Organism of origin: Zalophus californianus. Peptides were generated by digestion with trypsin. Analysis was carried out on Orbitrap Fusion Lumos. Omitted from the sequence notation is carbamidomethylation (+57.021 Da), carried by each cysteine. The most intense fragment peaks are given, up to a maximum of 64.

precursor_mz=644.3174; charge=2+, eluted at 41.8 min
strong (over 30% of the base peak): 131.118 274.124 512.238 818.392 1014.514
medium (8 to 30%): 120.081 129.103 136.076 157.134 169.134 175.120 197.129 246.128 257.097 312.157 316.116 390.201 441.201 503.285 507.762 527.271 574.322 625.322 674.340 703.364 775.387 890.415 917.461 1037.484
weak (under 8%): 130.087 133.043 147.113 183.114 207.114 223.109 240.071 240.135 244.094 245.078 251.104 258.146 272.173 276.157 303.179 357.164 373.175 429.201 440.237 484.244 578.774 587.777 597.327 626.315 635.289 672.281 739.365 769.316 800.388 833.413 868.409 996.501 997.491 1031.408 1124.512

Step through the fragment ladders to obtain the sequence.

In neutral form, the 2+ precursor at m/z 644.3174 has a mass of 1286.620 Da.

The y-ion series, read from the C-terminus, with a start of 19.018 (water plus a proton):
y1 147.113: +128.095 = K
y2 276.157: +129.044 = E
y3 390.201: +114.044 = N
y4 503.285: +113.084 = L/I
y5 574.322: +71.037 = A
y6 703.364: +129.042 = E
y7 818.392: +115.028 = D
y8 917.461: +99.069 = V
y9 1014.514: +97.053 = P
MH+ minus the last y ion: 273.11 = tentatively C(+57.02) + L/I, or S + W, order unknown

So far the sequence reads {273.11}PVDEALNEK, with masses in place of the unread parts. Leu and Ile weigh the same, so both are written L.

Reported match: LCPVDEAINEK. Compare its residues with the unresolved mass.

- LC(cam): calculated 273.115, observed 273.11
Whole peptide: calculated 1286.618 Da, measured 1286.620.

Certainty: almost certain
Matched peaks: y1-H2O 129.103, y1-NH3 130.087, C(cam) immonium 133.043, y1 147.113, PV-CO internal 169.134, PV internal 197.129, NE internal 244.094, DE internal 245.078, a2 246.128, y2-H2O 258.146, b2 274.124, y2 276.157, PVD internal 312.157, DEA internal 316.116, y3-NH3 373.175, y3 390.201, DEAI internal 429.201, PVDE internal 441.201, y4 503.285, y9++ 507.762, PVDEA internal 512.238, y5 574.322, y10-H2O++ 578.774, y10++ 587.777, PVDEAI internal 625.322, y6 703.364, y7-H2O 800.388, y7 818.392, y8 917.461, y9-H2O 996.501, y9-NH3 997.491, y9 1014.514